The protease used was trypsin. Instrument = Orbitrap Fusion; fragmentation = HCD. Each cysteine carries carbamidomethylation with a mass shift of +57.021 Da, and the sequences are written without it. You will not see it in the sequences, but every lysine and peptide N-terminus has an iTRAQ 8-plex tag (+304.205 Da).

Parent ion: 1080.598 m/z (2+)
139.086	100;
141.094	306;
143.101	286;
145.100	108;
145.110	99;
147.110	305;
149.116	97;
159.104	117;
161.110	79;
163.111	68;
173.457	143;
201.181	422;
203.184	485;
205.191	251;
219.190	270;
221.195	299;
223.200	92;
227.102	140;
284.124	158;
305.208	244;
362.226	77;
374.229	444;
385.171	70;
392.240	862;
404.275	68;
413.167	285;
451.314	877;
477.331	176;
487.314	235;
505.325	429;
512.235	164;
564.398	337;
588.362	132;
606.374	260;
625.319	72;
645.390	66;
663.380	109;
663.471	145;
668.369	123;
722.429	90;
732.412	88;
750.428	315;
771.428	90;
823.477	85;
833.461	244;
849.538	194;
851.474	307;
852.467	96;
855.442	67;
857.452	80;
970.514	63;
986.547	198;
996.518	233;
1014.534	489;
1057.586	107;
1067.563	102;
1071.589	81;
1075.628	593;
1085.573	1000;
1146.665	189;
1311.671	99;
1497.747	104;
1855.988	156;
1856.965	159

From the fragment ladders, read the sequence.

The neutral mass of the precursor (m/z 1080.598, 2+) is 2159.181 Da.

Reading from the C-terminal end, the y series starts at water plus a proton (19.018):
y1 451.314: +432.296 = K(+304.21)
y2 564.398: +113.084 = L/I
y3 663.471: +99.073 = V
y 849.538: +186.067 = possibly W, or A + D, or E + G
y 1075.628: +226.090 = possibly E + P
y 1146.665: +71.037 = A
Gap between the last y ion and the whole peptide (MH+): 1013.52 = a gap that this step does not resolve

With a proton (1.007) as the starting point, the b ladder from the N-terminus reads:
b1 392.240: +391.233 = S with the terminal +304.21
b2 505.325: +113.085 = L/I
b3 606.374: +101.049 = T
b5 750.428: +144.054 = possibly G + S
b6 851.474: +101.046 = T
b7 1014.534: +163.060 = Y
b8 1085.573: +71.039 = A
b10 1311.671: +226.098 = possibly E + P
b 1497.747: +186.076 = possibly W, or A + D, or E + G
Delta mass, final b ion to full peptide (MH+ minus water): 644.43 = a gap that this step does not resolve

From these steps alone: SLT{144.054}TYA{226.098}{186.076}VLK. Read L as L or I.

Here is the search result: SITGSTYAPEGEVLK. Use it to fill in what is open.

144.054 Da is GS, whose residues add up to 144.053.
226.098 Da is PE, whose residues add up to 226.095.
186.076 Da is GE, whose residues add up to 186.064.
Total: 2159.194 Da calculated, 2159.181 Da from the precursor.

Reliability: 0.99
Peak labels:
227.10,PE internal
284.12,PEG internal
392.24,b1
413.17,PEGE internal
451.31,y1
477.33,a2
487.31,b2-H2O
505.33,b2
512.24,PEGEV internal
564.40,y2
588.36,b3-H2O
606.37,b3
625.32,PEGEVL internal
645.39,b4-H2O
663.47,y3
722.43,a5
732.41,b5-H2O
750.43,b5
823.48,a6
833.46,b6-H2O
849.54,y5
851.47,b6
986.55,a7
996.52,b7-H2O
1014.53,b7
1057.59,a8
1067.56,b8-H2O
1071.59,prec-H2O²⁺
1075.63,y7
1085.57,b8
1146.67,y8
1311.67,b10
1497.75,b12